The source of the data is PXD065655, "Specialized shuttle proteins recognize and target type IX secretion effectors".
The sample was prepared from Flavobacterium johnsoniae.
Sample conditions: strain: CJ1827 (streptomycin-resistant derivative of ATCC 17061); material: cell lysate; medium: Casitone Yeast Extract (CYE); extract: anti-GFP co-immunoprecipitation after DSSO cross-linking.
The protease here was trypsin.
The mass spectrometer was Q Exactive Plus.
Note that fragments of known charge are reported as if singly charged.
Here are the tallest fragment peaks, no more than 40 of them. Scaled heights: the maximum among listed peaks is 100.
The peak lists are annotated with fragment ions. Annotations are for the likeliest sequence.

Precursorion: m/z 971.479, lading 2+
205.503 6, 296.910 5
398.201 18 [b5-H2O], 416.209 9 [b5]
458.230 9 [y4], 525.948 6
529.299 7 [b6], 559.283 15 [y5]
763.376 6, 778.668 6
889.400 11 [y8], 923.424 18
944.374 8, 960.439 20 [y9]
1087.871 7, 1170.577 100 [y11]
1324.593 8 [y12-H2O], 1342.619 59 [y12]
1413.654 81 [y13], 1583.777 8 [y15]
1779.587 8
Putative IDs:
1) TSGLGIAD[+57.0215]PIATNDTPEGR, fairly confident, 90%
Modified residues: carbamidomethylation on D8
Elemental formula: C80H132N24O32
Calculated mass: 1940.9439 Da
Bonds covered: 9 of 18
From protein: Outer membrane protein OmpA (SAMN05444388_103241, A0A1M5KWV7)
Species: Flavobacterium johnsoniae